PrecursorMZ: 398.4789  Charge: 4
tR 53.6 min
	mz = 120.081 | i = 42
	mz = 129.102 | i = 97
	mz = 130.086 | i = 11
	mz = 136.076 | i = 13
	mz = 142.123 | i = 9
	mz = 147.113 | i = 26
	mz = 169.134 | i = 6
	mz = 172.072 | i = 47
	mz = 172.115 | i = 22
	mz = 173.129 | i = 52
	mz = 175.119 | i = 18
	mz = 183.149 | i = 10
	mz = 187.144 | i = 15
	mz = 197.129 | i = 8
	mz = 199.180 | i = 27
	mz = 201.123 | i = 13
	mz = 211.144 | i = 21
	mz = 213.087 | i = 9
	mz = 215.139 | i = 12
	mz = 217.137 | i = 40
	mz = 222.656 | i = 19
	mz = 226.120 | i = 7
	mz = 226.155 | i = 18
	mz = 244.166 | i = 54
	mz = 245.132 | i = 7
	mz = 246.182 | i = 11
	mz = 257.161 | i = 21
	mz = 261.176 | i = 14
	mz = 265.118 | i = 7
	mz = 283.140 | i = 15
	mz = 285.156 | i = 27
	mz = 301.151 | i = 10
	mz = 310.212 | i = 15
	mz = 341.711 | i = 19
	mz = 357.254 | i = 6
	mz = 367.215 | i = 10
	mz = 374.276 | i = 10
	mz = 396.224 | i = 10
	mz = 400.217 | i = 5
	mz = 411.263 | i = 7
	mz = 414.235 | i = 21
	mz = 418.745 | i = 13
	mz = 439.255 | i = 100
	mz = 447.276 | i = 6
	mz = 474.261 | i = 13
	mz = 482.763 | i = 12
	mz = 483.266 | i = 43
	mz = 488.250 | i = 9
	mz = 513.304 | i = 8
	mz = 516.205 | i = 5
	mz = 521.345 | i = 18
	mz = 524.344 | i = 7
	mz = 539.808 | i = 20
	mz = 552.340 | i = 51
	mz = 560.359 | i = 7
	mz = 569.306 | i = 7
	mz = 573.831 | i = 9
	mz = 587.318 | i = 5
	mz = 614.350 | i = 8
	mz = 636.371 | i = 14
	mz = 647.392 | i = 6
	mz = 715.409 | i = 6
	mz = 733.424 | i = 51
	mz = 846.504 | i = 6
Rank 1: MLTVGDKIPN(deam)FKVK
Posterior probability: 99%
PTMs: deamidation on N10 | Elemental formula: C73H123N17O20S | Calculated monoisotopic mass: 1589.8851 Da | Precursor mass error: +0.9 ppm | Backbone bonds with an ion: 9 of 13 | Organism: Myxococcus xanthus
Marked peaks:
	mz = 120.081 | i = 42 | ion = immonium F
	mz = 129.102 | i = 97 | ion = y1-H2O
	mz = 130.086 | i = 11 | ion = y1-NH3
	mz = 136.076 | i = 13 | ion = n/a
	mz = 142.123 | i = 9 | ion = n/a
	mz = 147.113 | i = 26 | ion = y1
	mz = 169.134 | i = 6 | ion = n/a
	mz = 172.072 | i = 47 | ion = n/a
	mz = 172.115 | i = 22 | ion = n/a
	mz = 173.129 | i = 52 | ion = n/a
	mz = 175.119 | i = 18 | ion = n/a
	mz = 183.149 | i = 10 | ion = n/a
	mz = 187.144 | i = 15 | ion = n/a
	mz = 197.129 | i = 8 | ion = n/a
	mz = 199.180 | i = 27 | ion = n/a
	mz = 201.123 | i = 13 | ion = n/a
	mz = 211.144 | i = 21 | ion = n/a
	mz = 213.087 | i = 9 | ion = n/a
	mz = 215.139 | i = 12 | ion = n/a
	mz = 217.137 | i = 40 | ion = a2
	mz = 222.656 | i = 19 | ion = n/a
	mz = 226.120 | i = 7 | ion = n/a
	mz = 226.155 | i = 18 | ion = n/a
	mz = 244.166 | i = 54 | ion = n/a
	mz = 245.132 | i = 7 | ion = b2
	mz = 246.182 | i = 11 | ion = y2
	mz = 257.161 | i = 21 | ion = n/a
	mz = 261.176 | i = 14 | ion = y4++
	mz = 265.118 | i = 7 | ion = n/a
	mz = 283.140 | i = 15 | ion = n/a
	mz = 285.156 | i = 27 | ion = n/a
	mz = 301.151 | i = 10 | ion = int. GDK
	mz = 310.212 | i = 15 | ion = n/a
	mz = 341.711 | i = 19 | ion = n/a
	mz = 357.254 | i = 6 | ion = y3-NH3
	mz = 367.215 | i = 10 | ion = y6++
	mz = 374.276 | i = 10 | ion = y3
	mz = 396.224 | i = 10 | ion = n/a
	mz = 400.217 | i = 5 | ion = int. VGDK
	mz = 411.263 | i = 7 | ion = n/a
	mz = 414.235 | i = 21 | ion = int. GDKI
	mz = 418.745 | i = 13 | ion = n/a
	mz = 439.255 | i = 100 | ion = n/a
	mz = 447.276 | i = 6 | ion = n/a
	mz = 474.261 | i = 13 | ion = n/a
	mz = 482.763 | i = 12 | ion = n/a
	mz = 483.266 | i = 43 | ion = n/a
	mz = 488.250 | i = 9 | ion = int. PN(deam)FK
	mz = 513.304 | i = 8 | ion = n/a
	mz = 516.205 | i = 5 | ion = n/a
	mz = 521.345 | i = 18 | ion = y4
	mz = 524.344 | i = 7 | ion = n/a
	mz = 539.808 | i = 20 | ion = n/a
	mz = 552.340 | i = 51 | ion = n/a
	mz = 560.359 | i = 7 | ion = n/a
	mz = 569.306 | i = 7 | ion = n/a
	mz = 573.831 | i = 9 | ion = y10++
	mz = 587.318 | i = 5 | ion = int. PN(deam)FKV
	mz = 614.350 | i = 8 | ion = n/a
	mz = 636.371 | i = 14 | ion = y5
	mz = 647.392 | i = 6 | ion = n/a
	mz = 715.409 | i = 6 | ion = n/a
	mz = 733.424 | i = 51 | ion = y6
	mz = 846.504 | i = 6 | ion = y7

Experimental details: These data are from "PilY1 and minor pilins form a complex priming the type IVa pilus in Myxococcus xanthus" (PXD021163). Sample source (organism): Myxococcus xanthus DK 1622. Recorded for this sample: strain: DK1622 derivative. Proteins were subjected to digestion with trypsin. Instrument for these spectra: Q Exactive.